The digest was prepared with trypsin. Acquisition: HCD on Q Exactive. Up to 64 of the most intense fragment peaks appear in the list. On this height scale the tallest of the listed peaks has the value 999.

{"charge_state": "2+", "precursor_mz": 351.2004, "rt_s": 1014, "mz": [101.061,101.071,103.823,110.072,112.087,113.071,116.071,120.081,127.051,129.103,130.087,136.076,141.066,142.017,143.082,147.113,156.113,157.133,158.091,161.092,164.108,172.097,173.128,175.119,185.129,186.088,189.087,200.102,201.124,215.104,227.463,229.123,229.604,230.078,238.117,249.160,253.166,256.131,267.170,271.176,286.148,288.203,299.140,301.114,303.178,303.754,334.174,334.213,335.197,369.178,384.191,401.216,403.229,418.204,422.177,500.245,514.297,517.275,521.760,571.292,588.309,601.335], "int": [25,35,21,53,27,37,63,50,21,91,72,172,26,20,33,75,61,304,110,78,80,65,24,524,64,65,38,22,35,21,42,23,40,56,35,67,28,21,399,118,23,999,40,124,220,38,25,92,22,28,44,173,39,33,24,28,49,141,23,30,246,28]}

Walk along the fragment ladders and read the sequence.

The neutral mass is 700.386 Da for the 2+ precursor at m/z 351.2004.

y series from the C-terminal end, starting value H2O + H+ (19.018):
y1 175.119: +156.101 = R
y2 288.203: +113.084 = L/I
y3 403.229: +115.026 = D
Remaining mass between the last y ion and MH+: 298.16 = a gap that this step does not resolve

b series from the N-terminal end, starting value H+ (1.007):
b2 143.082: +142.075 = perhaps A + A
b3 200.102: +57.020 = G

Across the two ladders, b 200.102 to the complement of y 403.229: 99.07 = V

From these steps alone: [142.075]GVDLR. L stands for leucine or isoleucine, which have the same mass.

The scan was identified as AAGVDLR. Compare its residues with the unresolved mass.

- AA: calculated 142.074, observed 142.075
Peptide mass: 700.387 Da (calculated).

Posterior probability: 0.90
Fragment annotation: immonium R-NH3 = 112.09; b2 = 143.08; y1-NH3 = 158.09; y1 = 175.12; b3 = 200.10; y2-NH3 = 271.18; y2 = 288.20; y3 = 403.23